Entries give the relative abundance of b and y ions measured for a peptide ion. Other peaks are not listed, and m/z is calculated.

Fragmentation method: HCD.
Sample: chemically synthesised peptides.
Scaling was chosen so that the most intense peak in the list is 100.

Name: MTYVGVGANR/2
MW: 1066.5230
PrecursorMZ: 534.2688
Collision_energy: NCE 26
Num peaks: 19
175.119 2 y1
233.095 18 b2
258.648 1 y5++
289.162 1 y2
336.693 1 y7++
360.199 3 y3
396.159 19 b3
417.220 27 y4
418.225 10 y8++
468.749 1 y9++
495.227 5 b4
516.289 11 y5
552.249 2 b5
573.310 100 y6
651.317 1 b6
672.379 37 y7
708.339 1 b7
835.442 40 y8
936.490 11 y9

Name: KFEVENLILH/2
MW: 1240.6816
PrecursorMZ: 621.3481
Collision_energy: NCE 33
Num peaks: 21
156.077 100 y1
269.161 41 y2
276.171 6 b2
374.187 1 b6++
382.245 7 y3
405.213 5 b3
430.729 1 b7++
487.271 1 b8++
495.329 2 y4
504.282 4 b4
557.301 2 y9++
609.372 4 y5
633.324 3 b5
738.414 5 y6
747.367 5 b6
837.483 5 y7
860.451 12 b7
966.525 8 y8
973.535 10 b8
1086.619 5 b9
1113.594 7 y9

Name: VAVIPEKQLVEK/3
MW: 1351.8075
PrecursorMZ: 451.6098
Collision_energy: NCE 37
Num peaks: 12
147.113 88 y1
171.113 98 b2
270.181 15 b3
276.155 20 y2
375.224 16 y3
485.782 100 y8++
488.308 23 y4
542.324 6 y9++
616.366 17 y5
744.461 27 y6
873.504 29 y7
970.557 79 y8

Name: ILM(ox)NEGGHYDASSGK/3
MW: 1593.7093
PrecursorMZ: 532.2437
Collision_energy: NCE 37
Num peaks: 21
147.113 44 y1
204.134 78 y2
227.175 47 b2
291.166 66 y3
378.198 34 y4
432.696 24 y8++
449.235 58 y5
461.207 11 y9++
489.717 55 y10++
554.239 31 y11++
564.262 75 y6
611.260 63 y12++
652.782 79 b12++
684.778 32 y13++
727.326 100 y7
741.320 15 y14++
864.385 38 y8
921.406 30 y9
978.428 98 y10
1107.470 28 y11
1221.513 41 y12

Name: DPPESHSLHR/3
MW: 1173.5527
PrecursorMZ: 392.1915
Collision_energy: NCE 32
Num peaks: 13
175.119 45 y1
213.087 14 b2
256.651 2 y4++
312.178 19 y2
325.180 20 y5++
368.696 33 y6++
425.262 18 y3
433.217 17 y7++
481.744 100 y8++
512.294 67 y4
649.353 24 y5
736.385 64 y6
865.427 25 y7

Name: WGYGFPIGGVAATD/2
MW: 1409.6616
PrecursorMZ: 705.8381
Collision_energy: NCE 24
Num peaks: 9
134.045 20 y1
235.092 100 y2
306.130 29 y3
464.193 17 b4
590.278 34 y7
611.261 68 b5
800.415 76 y9
1034.509 24 b10
1176.584 35 b12

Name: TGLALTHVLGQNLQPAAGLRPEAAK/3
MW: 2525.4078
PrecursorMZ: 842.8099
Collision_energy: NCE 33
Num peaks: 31
147.113 10 y1
159.076 7 b2
258.145 2 y5++
272.160 15 b3
289.187 3 y3
343.198 10 b4
456.282 4 b5
456.767 2 y9++
515.282 6 y5
540.812 35 y11++
546.314 6 b11++
557.329 3 b6
603.336 16 b12++
659.878 6 b13++
694.388 10 b7
793.457 15 b8
841.489 9 y8
843.470 100 b17++
867.487 5 y17++
906.541 20 b9
912.526 12 y9
963.562 4 b10
983.563 9 y10
985.550 4 y19++
1080.616 90 y11
1091.621 11 b11
1092.616 5 y21++
1205.664 14 b12
1208.675 7 y12
1318.748 7 b13
1446.806 6 b14

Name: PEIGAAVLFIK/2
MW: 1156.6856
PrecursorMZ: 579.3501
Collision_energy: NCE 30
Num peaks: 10
147.113 34 y1
227.103 100 b2
260.197 19 y2
340.187 23 b3
407.265 17 y3
690.455 14 y6
751.435 12 b8
818.513 65 y8
931.598 72 y9
1060.640 29 y10

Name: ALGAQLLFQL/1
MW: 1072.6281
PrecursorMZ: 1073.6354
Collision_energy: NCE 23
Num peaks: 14
242.150 5 b3
260.160 5 y2
313.187 6 b4
407.229 5 y3
441.246 23 b5
520.313 4 y4
554.330 88 b6
633.397 15 y5
667.414 100 b7
761.456 10 y6
814.482 83 b8
832.493 2 y7
889.514 6 y8
942.541 81 b9

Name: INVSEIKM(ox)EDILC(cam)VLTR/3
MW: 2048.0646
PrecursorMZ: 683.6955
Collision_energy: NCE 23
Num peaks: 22
175.119 20 y1
228.134 67 b2
276.167 15 y2
324.679 6 y5++
327.203 27 b3
381.221 100 y6++
389.251 18 y3
488.319 23 y4
543.277 7 b5
588.284 42 b10++
644.826 43 b11++
648.350 86 y5
697.363 23 y11++
701.368 15 b12++
753.905 9 y12++
761.434 44 y6
818.426 20 y13++
861.942 92 y14++
911.476 85 y15++
968.498 38 y16++
1175.561 7 b10
1288.645 7 b11

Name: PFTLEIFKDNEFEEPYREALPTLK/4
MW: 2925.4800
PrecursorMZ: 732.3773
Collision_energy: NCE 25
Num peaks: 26
147.113 10 y1
245.128 34 b2
260.197 7 y2
346.176 14 b3
588.303 11 b5
594.343 10 y10++
603.314 7 b10++
658.864 9 y11++
667.835 10 b11++
693.685 5 y17+++
701.387 10 b6
719.349 9 b17+++
723.385 16 y12++
742.707 8 y18+++
780.402 21 y19+++
796.920 17 y13++
823.416 28 y20+++
823.737 30 b20+++
848.455 8 b7
861.111 23 y21+++
861.441 41 y14++
870.412 12 b14++
894.794 100 y22+++
918.462 7 y15++
943.816 40 y23+++
975.976 12 y16++

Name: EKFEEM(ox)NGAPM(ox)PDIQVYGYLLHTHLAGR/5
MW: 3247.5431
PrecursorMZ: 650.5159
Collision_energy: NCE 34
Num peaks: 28
175.119 72 y1
232.140 8 y2
258.145 12 b2
303.178 26 y3
396.217 37 y7++
405.213 11 b3
416.262 22 y4
452.759 18 y8++
467.586 10 y12+++
491.203 13 b8++
509.301 24 y9++
534.256 7 b4
553.320 39 y5
590.833 14 y10++
619.344 100 y11++
651.683 15 y17+++
654.368 50 y6
663.298 15 b5
700.875 90 y12++
750.410 45 y13++
791.427 85 y7
814.439 19 y14++
904.511 32 y8
977.021 24 y17++
1017.595 22 y9
1052.435 20 b9
1237.680 21 y11
1400.743 15 y12

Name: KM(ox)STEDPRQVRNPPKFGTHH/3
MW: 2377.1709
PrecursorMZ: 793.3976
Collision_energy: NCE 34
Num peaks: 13
156.077 73 y1
276.138 3 b2
293.136 4 y2
451.205 2 y4
598.273 4 y5
708.287 25 b6
726.368 8 y6
835.953 100 y14++
920.474 6 y8
1034.517 3 y9
1052.028 4 y18++
1112.058 7 b19++
1125.545 3 y19++

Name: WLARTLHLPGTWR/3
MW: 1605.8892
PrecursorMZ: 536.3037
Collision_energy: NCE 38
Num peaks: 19
175.119 41 y1
260.137 1 y4++
300.171 2 b2
308.664 16 y5++
361.198 3 y2
371.224 2 b6++
439.753 14 b7++
462.246 4 y3
496.295 2 b8++
519.267 19 y4
527.309 5 b4
616.320 100 y5
654.370 7 y11++
710.912 8 y12++
729.404 8 y6
741.441 35 b6
866.463 2 y7
878.500 19 b7
991.584 1 b8